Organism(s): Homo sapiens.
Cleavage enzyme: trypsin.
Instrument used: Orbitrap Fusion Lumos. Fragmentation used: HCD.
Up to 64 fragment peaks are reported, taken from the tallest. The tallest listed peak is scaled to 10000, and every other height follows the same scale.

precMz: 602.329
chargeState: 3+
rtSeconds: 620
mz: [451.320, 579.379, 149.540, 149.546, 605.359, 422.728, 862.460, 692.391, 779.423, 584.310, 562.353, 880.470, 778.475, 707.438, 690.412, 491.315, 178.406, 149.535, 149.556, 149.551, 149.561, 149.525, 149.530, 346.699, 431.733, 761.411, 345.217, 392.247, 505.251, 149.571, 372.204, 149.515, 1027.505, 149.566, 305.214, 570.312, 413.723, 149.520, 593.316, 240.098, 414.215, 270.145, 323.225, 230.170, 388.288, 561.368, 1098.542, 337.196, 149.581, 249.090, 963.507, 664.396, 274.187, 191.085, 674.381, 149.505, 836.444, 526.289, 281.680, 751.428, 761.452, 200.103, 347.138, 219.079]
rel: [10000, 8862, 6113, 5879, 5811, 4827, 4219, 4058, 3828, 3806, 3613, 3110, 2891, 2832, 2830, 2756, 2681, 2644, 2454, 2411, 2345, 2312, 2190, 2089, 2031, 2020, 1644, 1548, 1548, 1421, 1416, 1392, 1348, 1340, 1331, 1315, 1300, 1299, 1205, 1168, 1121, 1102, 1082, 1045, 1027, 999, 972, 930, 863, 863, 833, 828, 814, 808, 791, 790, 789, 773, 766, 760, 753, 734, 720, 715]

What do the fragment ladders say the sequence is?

The precursor m/z of 602.329 at charge 3+ translates to a neutral mass of 1803.965 Da.

y-ion series, C-terminus onward, starting at 19.018 (water plus a proton):
y1 451.320: +432.302 = K(+304.21)
y2 579.379: +128.059 = Q
y3 707.438: +128.059 = Q
y4 778.475: +71.037 = A
The last y ion falls 1026.50 short of MH+, which corresponds to an open gap

b ions read from the N-terminal end; the starting point is a proton (1.007):
b1 392.247: +391.240 = S with the terminal +304.21
b2 491.315: +99.068 = V
b3 605.359: +114.044 = N
b4 692.391: +87.032 = S
b5 779.423: +87.032 = S
b6 880.470: +101.047 = T
b7 1027.505: +147.035 = M(+15.99)
b8 1098.542: +71.037 = A
The whole peptide (MH+ - H2O) lies 688.42 above the last b ion, matching an open gap

So the match is [+304.2071]-SVNSSTM[+15.9949]AQQK[+304.2071], and its mass works out to 1803.965 Da.

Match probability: 99%
Marked peaks: y(1) (451.320); y(2) (579.379); b(3) (605.359); b(6)-H2O (862.460); b(4) (692.391); b(5) (779.423); y(2)-NH3 (562.353); b(6) (880.470); y(4) (778.475); y(3) (707.438); y(3)-NH3 (690.412); b(2) (491.315); b(5)-H2O (761.411); b(1) (392.247); b(7) (1027.505); intact tag (305.214); y(2)-H2O (561.368); b(8) (1098.542); internal TM[+15.9949] (249.090); b(7)-CH4SO (963.507); a(4) (664.396); internal M[+15.9949]A-CO (191.085); b(4)-H2O (674.381); y(2)-NH3++ (281.680); a(5) (751.428); y(4)-NH3 (761.452); internal AQ (200.103); internal M[+15.9949]AQ (347.138); internal M[+15.9949]A (219.079)